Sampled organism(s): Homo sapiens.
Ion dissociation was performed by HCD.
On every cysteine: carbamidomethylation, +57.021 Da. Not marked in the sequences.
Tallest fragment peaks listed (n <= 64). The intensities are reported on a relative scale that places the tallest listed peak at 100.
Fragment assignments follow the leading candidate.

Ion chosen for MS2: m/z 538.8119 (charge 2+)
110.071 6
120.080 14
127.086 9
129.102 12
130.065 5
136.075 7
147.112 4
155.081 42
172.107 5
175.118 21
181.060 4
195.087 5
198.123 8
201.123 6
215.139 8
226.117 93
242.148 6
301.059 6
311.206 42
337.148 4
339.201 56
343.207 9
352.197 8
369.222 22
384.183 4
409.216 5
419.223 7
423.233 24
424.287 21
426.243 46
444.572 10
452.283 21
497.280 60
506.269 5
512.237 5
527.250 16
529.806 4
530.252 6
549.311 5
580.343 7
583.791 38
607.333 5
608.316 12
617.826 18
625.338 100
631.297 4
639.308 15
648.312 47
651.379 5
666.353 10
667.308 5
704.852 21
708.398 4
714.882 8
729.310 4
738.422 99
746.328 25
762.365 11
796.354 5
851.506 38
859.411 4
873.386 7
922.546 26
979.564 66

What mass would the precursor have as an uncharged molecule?
The neutral mass is 1075.609 Da, from (m/z − 1.00728) × 2.

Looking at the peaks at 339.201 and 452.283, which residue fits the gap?
Subtraction gives 113.082, which matches the residue mass of leucine or isoleucine (L/I) (113.084).

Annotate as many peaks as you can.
{"175.118": "y1", "369.222": "y3", "426.243": "y4", "497.280": "y5", "625.338": "y6", "738.422": "y7", "851.506": "y8", "922.546": "y9", "979.564": "y10", "155.081": "b2", "226.117": "b3", "339.201": "b4", "452.283": "b5", "580.343": "b6", "651.379": "b7", "708.398": "b8", "352.197": "y3-NH3", "409.216": "y4-NH3", "608.316": "y6-NH3", "127.086": "a2", "198.123": "a3", "311.206": "a4", "424.287": "a5", "529.806": "precursor-H2O^2", "242.148": "LQ internal"}

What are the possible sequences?
PGALLQAGPPR
Conf.: firm, 99%

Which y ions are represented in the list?
y1, y3, y4, y5, y6, y7, y8, y9 and y10.

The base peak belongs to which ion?
m/z 625.338: y6, the last 6 residues (QAGPPR), charge 1+.

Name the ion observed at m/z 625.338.
The annotation at m/z 625.338 is y6, which stands for the last 6 residues (QAGPPR), charge 1+.

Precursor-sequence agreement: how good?
By calculation the m/z is 538.8142, which means an error of -4.3 ppm.